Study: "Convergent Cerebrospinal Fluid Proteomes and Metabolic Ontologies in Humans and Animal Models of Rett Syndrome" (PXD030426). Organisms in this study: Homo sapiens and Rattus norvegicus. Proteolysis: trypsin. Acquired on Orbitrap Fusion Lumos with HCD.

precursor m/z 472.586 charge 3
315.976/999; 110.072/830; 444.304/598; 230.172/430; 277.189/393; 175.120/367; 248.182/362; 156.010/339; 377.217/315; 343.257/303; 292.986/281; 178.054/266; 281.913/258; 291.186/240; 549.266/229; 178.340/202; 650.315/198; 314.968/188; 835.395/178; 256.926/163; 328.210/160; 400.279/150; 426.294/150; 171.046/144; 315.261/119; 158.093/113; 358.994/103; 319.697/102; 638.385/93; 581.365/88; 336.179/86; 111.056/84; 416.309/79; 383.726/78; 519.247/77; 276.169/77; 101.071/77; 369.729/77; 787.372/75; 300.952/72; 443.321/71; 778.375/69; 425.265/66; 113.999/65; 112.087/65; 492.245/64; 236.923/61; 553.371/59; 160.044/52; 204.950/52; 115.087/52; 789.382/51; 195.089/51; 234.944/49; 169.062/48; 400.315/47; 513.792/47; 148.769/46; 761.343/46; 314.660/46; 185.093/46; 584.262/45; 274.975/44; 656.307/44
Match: (tmt)-ITHGQTGDTTR
Assignment confidence: confident, 99%
Other candidates: -
Modified residues: a TMT 6/10/11-plex tag on the N-terminus | Backbone bonds with an ion: 10 of 10 | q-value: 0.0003 | Protein match: Filaggrin-2 (FLG2, Q5D862) | Order not shown by the fragments: none
Identified fragments:
101.071,imm(Q)
110.072,imm(H)
112.087,imm(R-NH3)
158.093,y1-NH3
175.120,y1
195.089,int HG
230.172,cleaved tag
276.169,y2
291.186,b3²⁺
315.261,a1
319.697,b4²⁺
343.257,b1
377.217,y3
383.726,b5²⁺
416.309,a2
426.294,b2-H2O
444.304,b2
492.245,y4
549.266,y5
553.371,a3
581.365,b3
638.385,b4
650.315,y6
761.343,y7-NH3
778.375,y7
835.395,y8